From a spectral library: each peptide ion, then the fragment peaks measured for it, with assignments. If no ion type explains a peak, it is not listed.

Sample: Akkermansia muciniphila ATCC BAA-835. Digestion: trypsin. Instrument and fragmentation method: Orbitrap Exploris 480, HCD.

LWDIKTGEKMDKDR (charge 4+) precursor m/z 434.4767
Peak: 159.092, Intensity: 0.052 immonium W
Peak: 175.119, Intensity: 0.112 y1+
Peak: 272.171, Intensity: 0.143 a2+
Peak: 396.707, Intensity: 0.030 y6++
Peak: 418.243, Intensity: 0.031 y3+
Peak: 440.904, Intensity: 0.046 y11+++
Peak: 479.246, Intensity: 0.041 y12+++
Peak: 510.278, Intensity: 1.000 b4-H2O+
Peak: 533.268, Intensity: 0.028 y4+
Peak: 540.262, Intensity: 0.079 y9++
Peak: 604.308, Intensity: 0.083 y10++
Peak: 660.848, Intensity: 0.041 y11++
Peak: 664.305, Intensity: 0.029 y5+
Peak: 718.367, Intensity: 0.039 y12++
Confidence: 0.99

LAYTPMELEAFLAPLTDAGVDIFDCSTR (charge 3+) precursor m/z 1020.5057
Peak: 120.081, Intensity: 0.461 immonium F
Peak: 136.075, Intensity: 0.262 immonium Y
Peak: 175.119, Intensity: 0.121 y1+
Peak: 183.150, Intensity: 0.380 int. PL-CO
Peak: 185.129, Intensity: 0.152 b2+
Peak: 211.144, Intensity: 0.256 int. PL
Peak: 228.135, Intensity: 0.101 int. AGV
Peak: 294.182, Intensity: 0.091 int. PLT-H2O
Peak: 312.192, Intensity: 0.209 int. PLT
Peak: 348.190, Intensity: 0.105 b3+
Peak: 358.144, Intensity: 0.120 int. PME
Peak: 427.219, Intensity: 0.433 int. PLTD
Peak: 449.240, Intensity: 0.213 b4+
Peak: 466.209, Intensity: 0.284 y4+
Peak: 471.225, Intensity: 0.143 int. PMEL
Peak: 498.256, Intensity: 0.240 int. PLTDA
Peak: 555.276, Intensity: 0.155 int. PLTDAG
Peak: 581.235, Intensity: 0.188 y5+
Peak: 600.269, Intensity: 0.138 int. PMELE
Peak: 671.306, Intensity: 0.190 int. PMELEA
Peak: 728.303, Intensity: 0.469 y6+
Peak: 796.370, Intensity: 0.150 y15-H2O++
Peak: 805.380, Intensity: 0.533 y15++
Peak: 840.905, Intensity: 0.138 y16++
Peak: 841.393, Intensity: 0.510 y7+
Peak: 956.416, Intensity: 1.000 y8+
Peak: 1006.503, Intensity: 0.102 y19++
Peak: 1048.503, Intensity: 0.088 b9+
Peak: 1055.480, Intensity: 0.292 y9+
Peak: 1101.537, Intensity: 0.098 b10-H2O+
Peak: 1112.504, Intensity: 0.936 y10+
Peak: 1119.542, Intensity: 0.316 b10+
Peak: 1183.542, Intensity: 0.348 y11+
Peak: 1266.604, Intensity: 0.347 b11+
Peak: 1298.579, Intensity: 0.372 y12+
Peak: 1399.616, Intensity: 0.529 y13+
Peak: 1450.738, Intensity: 0.094 b13+
Peak: 1451.747, Intensity: 0.142 b13+ 13C
Peak: 1609.759, Intensity: 0.458 y15+
Confidence: 0.90